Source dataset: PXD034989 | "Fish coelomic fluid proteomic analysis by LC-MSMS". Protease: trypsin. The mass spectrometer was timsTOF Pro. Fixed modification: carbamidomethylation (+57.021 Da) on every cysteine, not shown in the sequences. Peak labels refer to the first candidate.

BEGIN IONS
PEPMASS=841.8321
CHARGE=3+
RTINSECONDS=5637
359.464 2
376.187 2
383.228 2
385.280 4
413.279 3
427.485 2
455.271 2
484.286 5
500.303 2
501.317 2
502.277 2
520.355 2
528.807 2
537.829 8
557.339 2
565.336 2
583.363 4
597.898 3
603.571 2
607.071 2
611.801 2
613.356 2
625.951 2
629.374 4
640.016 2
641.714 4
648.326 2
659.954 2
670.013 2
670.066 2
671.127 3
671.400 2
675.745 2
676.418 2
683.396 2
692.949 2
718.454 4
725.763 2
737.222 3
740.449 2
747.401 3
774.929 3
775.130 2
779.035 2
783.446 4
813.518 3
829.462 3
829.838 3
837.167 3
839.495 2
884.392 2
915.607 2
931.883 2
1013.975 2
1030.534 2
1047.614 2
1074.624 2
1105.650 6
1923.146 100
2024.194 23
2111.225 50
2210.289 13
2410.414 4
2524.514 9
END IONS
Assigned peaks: 813.518 y7; 1923.146 y17; 2024.194 y18 +T; 2111.225 y19 +S; 2210.289 y20 +V; 1105.650 y20²⁺; 775.130 y21³⁺ +L; 2410.414 y22 +S; 413.279 b4; 500.303 b5 +S; 528.807 y9-NH3²⁺; 385.280 a4; 583.363 internal PPFIK
Sequence: LSLVSTPPFIKPGLPYNIQVLVK, probability 90%
PTMs: none; Chemical formula: C122H199N27O30; Error: -5.2 ppm; Matched intensity: 61%; Bond coverage: 7 of 22; Order taken from the database: P7-Y16, N17-K23